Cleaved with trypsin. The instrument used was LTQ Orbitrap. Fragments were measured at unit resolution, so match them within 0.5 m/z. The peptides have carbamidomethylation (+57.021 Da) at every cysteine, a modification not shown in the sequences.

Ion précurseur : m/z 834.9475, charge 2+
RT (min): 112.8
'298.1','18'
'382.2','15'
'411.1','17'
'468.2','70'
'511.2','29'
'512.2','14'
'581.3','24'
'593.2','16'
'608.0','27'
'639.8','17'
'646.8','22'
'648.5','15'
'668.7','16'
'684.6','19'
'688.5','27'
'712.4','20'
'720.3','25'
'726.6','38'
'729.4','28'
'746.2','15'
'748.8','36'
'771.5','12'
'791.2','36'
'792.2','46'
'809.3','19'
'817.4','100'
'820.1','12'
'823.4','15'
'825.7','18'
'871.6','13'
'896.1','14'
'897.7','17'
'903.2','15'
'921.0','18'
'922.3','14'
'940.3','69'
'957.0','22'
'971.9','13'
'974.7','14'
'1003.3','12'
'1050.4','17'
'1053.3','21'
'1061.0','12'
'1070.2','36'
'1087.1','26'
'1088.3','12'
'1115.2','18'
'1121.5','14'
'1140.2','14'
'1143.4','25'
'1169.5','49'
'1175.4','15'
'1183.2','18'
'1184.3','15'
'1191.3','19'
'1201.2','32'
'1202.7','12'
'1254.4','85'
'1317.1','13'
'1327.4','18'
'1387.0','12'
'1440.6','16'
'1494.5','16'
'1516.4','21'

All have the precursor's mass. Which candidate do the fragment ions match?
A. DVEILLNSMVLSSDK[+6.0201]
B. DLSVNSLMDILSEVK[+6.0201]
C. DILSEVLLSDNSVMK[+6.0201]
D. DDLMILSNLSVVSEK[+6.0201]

B
b and y ions matched to peaks: 1 for A, 12 for B, 3 for C and 4 for D.

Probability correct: 99%
Annotation:
y(4) 468.2
b(5)-H2O 511.2
y(5) 581.3
y(7)-NH3 792.2
y(7) 809.3
p-H2O²⁺ 825.7
y(8)-H2O 922.3
y(8) 940.3
y(9) 1053.3
b(10)-H2O 1070.2
y(10) 1140.2
b(11)-H2O 1183.2
b(11) 1201.2
y(11) 1254.4
y(13) 1440.6
b(14) 1516.4